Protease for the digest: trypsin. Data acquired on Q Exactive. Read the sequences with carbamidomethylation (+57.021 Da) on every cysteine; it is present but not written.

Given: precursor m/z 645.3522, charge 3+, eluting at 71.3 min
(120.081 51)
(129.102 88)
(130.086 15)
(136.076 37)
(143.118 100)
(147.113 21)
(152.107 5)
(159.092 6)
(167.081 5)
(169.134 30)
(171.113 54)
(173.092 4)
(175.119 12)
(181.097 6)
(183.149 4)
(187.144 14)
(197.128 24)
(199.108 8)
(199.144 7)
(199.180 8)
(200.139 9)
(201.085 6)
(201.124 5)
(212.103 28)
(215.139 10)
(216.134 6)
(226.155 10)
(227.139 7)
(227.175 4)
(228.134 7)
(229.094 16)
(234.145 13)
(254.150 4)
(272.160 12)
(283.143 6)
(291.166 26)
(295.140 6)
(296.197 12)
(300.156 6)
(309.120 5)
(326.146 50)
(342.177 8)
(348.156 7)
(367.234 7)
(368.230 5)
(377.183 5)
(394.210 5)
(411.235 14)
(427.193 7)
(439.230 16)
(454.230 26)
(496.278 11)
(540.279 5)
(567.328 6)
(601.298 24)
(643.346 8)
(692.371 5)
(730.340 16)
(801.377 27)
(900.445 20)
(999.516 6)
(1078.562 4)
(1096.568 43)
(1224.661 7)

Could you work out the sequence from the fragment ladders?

Precursor at m/z 645.3522 and 3+, hence neutral mass 1933.035 Da.

For the y series, read from the C-terminus and start from water plus a proton (19.018):
y1 147.113: +128.095 = K
y2 234.145: +87.032 = S
y3 291.166: +57.021 = G
y4 454.230: +163.064 = Y
y5 601.298: +147.068 = F
y6 730.340: +129.042 = E
y7 801.377: +71.037 = A
y8 900.445: +99.068 = V
y9 999.516: +99.071 = V
y10 1096.568: +97.052 = P
y11 1224.661: +128.093 = K
Difference between MH+ and the last y ion: 709.38 = an unread stretch

b series, read from the N-terminus, beginning at a proton (1.007):
b2 171.113: +170.106 = a gap that may be A + V, or G + L/I (this step gives no order)
b3 272.160: +101.047 = T

Between the cleavages of b 272.160 and y 1224.661, by the precursor mass: 438.23 = an unread stretch

These singly charged ions give only part of the sequence: <170.106>T<438.23>KPVVAEFYGSK.

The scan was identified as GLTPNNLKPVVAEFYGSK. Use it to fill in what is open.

170.106: GL, 170.106 by calculation
438.23: PNNL, 438.223 by calculation
Peptide mass: 1933.031 Da (calculated).

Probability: 99%
Peak assignments:
mz,ion
147.113,y1
234.145,y2
291.166,y3
454.230,y4
601.298,y5
730.340,y6
801.377,y7
900.445,y8
999.516,y9
1096.568,y10
1224.661,y11
171.113,b2
272.160,b3
129.102,y1-H2O
130.086,y1-NH3
216.134,y2-H2O
1078.562,y10-H2O
540.279,y10-NH3²⁺
254.150,b3-H2O
692.371,b7-H2O
143.118,a2
169.134,int(PV-CO)
173.092,int(AE-CO)
181.097,int(TP-H2O)
187.144,int(LT-CO)
197.128,int(PV)
199.108,int(TP)
199.144,int(VV)
200.139,int(NL-CO)
201.085,int(AE)
212.103,int(PN)
215.139,int(LT)
226.155,int(KP)
228.134,int(NL)
229.094,int(NN)
296.197,int(PVV)
300.156,int(VAE)
326.146,int(PNN)
342.177,int(NNL)
348.156,int(AEF)
367.234,int(PVVA)
427.193,int(TPNN)
439.230,int(PNNL)
496.278,int(PVVAE)
567.328,int(PNNLK)
643.346,int(PVVAEF)
120.081,immonium F
136.076,immonium Y